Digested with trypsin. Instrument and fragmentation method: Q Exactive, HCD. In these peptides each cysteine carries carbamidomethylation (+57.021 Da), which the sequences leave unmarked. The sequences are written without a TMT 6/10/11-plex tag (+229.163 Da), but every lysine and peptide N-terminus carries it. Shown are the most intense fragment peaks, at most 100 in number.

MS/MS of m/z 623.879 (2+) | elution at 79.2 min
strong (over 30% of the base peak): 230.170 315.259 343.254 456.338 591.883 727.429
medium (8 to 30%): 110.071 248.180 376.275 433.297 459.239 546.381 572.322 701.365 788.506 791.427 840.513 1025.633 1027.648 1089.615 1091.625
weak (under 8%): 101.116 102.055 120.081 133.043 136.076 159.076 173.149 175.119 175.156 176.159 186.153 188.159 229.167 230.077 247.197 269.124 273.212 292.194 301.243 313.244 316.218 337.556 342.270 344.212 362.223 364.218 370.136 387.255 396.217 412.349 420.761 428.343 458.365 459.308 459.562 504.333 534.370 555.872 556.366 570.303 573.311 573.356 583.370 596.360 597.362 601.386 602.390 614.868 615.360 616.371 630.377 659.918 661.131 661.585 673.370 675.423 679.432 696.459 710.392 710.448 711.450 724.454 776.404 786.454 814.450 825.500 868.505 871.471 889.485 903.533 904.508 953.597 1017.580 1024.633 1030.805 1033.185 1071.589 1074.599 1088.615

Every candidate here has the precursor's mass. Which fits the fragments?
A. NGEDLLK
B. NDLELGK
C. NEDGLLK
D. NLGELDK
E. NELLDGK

NDLELGK (B). The matched b and y ions number 4 for A, 12 for B, 4 for C, 4 for D and 6 for E.

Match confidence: probable
Matched peaks:
E immonium 102.055
tag ion 230.170
a1 316.218
b1 344.212
y1 376.275
y2 433.297
b2 459.239
y3 546.381
b3 572.322
parent-H2O²⁺ 614.868
parent-NH3²⁺ 615.360
a4 673.370
y4 675.423
b4 701.365
a5 786.454
y5 788.506
b5 814.450
b6 871.471
y6 903.533